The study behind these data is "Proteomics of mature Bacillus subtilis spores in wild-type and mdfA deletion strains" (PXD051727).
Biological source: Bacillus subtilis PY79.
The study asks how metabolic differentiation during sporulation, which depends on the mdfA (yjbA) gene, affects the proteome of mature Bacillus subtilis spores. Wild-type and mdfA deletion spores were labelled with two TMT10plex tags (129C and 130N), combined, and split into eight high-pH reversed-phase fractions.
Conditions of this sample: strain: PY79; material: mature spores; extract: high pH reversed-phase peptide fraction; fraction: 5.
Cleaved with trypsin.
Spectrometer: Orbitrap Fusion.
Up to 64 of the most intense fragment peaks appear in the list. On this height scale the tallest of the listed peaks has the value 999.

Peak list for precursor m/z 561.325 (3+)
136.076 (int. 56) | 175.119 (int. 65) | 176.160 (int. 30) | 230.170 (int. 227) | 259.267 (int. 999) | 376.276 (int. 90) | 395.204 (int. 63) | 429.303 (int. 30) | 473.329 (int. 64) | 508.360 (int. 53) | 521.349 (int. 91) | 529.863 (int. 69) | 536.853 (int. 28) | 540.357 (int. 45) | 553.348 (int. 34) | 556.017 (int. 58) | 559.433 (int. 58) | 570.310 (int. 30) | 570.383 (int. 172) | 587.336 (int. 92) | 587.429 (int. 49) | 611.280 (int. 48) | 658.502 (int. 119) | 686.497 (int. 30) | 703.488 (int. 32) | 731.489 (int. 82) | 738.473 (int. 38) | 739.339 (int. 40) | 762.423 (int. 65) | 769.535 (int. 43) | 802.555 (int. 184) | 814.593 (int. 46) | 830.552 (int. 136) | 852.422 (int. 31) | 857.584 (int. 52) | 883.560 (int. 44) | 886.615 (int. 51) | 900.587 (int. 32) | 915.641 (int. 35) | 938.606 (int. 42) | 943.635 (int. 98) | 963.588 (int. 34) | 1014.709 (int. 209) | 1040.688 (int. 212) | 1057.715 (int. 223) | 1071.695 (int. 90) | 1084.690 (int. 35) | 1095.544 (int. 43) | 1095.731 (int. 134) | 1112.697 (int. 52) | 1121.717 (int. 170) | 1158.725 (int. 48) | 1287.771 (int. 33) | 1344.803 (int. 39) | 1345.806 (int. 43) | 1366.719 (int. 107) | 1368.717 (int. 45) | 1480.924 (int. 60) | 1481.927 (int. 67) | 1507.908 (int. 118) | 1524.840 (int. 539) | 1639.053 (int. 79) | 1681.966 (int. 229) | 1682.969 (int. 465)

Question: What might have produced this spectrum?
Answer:
1) (tmt)-K(tmt)SGVIQSEGYR (almost certain, 99%)

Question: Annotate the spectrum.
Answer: 136.076: imm(Y) | 175.119: y1 | 230.170: whole tag | 395.204: y3 | 559.433: a1 | 587.429: b1 | 611.280: y5 | 703.488: a3 | 731.489: b3 | 739.339: y6 | 802.555: a4 | 830.552: b4 | 852.422: y7 | 915.641: a5 | 943.635: b5 | 1071.695: b6 | 1095.544: y10 | 1158.725: b7 | 1287.771: b8 | 1344.803: b9 | 1345.806: b9+i | 1681.966: precursor

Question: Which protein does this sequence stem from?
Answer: Hut operon positive regulatory protein (hutP, P10943), residues 60 to 70.